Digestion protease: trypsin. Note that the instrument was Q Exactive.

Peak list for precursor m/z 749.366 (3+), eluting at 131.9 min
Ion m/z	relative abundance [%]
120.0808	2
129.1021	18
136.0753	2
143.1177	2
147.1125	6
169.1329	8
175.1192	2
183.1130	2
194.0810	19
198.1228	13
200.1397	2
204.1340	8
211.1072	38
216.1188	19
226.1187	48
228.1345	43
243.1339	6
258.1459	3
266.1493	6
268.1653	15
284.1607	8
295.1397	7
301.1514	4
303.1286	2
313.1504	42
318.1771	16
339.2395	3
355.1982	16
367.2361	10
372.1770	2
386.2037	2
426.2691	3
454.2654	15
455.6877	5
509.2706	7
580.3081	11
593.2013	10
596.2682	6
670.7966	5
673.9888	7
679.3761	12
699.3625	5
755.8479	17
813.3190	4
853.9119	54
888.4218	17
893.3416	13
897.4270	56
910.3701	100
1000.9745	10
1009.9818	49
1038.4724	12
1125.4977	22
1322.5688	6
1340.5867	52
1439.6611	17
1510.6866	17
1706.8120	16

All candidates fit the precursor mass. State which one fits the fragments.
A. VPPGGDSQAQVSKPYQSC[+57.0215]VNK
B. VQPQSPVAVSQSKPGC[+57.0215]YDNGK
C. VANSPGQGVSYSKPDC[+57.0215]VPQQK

B, that is, VQPQSPVAVSQSKPGC[+57.0215]YDNGK.

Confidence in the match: 0.99
Assigned peaks: y8+ 910.3701, y17++ 897.4270, y16++ 853.9119, y12+ 1340.5867, y19++ 1009.9818, int QP 226.1187, b2+ 228.1345, int PQS 313.1504, b2-NH3+ 211.1072, y10+ 1125.4977, y1-H2O+ 129.1021, y14+ 1510.6866, y17-H2O++ 888.4218, y14++ 755.8479, y13+ 1439.6611, y3+ 318.1771, y16+ 1706.8120, int SPVA 355.1982, int PVA 268.1653, int PVAVS 454.2654, int QP-CO 198.1228, y8-NH3+ 893.3416, y9+ 1038.4724, int PQSPVA 580.3081, y19-H2O++ 1000.9745, int PVAV 367.2361, int PGC[+57.0215]YD 593.2013, int SPV 284.1607, y2+ 204.1340, int PQSPV 509.2706, int PQS-H2O 295.1397, y12-H2O+ 1322.5688, int SPV-H2O 266.1493, y5+ 596.2682, y1+ 147.1125, y8++ 455.6877, y12++ 670.7966, y7+ 813.3190, y3-NH3+ 301.1514, int AVS 258.1459, int SQS 303.1286, int AVSQ 386.2037, a2+ 200.1397, imm Y 136.0753